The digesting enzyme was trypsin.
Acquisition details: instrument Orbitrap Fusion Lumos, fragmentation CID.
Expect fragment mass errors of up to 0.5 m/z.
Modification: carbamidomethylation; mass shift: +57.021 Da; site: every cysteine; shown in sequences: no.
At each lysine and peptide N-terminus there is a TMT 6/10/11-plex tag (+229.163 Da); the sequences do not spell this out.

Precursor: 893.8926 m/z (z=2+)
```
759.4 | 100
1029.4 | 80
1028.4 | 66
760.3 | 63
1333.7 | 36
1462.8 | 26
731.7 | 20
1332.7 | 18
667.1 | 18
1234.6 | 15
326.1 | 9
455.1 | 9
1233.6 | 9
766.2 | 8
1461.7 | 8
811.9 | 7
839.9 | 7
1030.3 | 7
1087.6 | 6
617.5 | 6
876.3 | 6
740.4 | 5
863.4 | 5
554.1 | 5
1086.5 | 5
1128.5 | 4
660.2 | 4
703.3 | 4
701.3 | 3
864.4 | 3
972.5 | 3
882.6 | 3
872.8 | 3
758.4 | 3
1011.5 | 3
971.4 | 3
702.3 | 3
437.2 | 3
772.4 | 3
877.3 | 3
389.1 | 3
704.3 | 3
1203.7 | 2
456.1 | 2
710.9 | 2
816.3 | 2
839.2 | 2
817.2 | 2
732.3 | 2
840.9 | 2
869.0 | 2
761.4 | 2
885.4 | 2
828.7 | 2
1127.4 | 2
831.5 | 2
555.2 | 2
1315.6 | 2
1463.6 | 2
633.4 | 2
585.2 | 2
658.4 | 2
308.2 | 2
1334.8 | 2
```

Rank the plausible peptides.
WDEVPDDFVECF
Chance of being right: 99%

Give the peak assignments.
y2-H2O	308.2
y2	326.1
y3-H2O	437.2
y3	455.1
y3 isotope	456.1
y4	554.1
y4 isotope	555.2
b3	660.2
y5	701.3
b4	759.4
b4 isotope	760.3
y6	816.3
b6	971.4
y8	1028.4
b7	1086.5
y9	1127.4
b8	1233.6
b9	1332.7
b10	1461.7

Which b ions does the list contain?
b3, b4, b6, b7, b8, b9 and b10.

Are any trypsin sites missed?
Zero missed sites.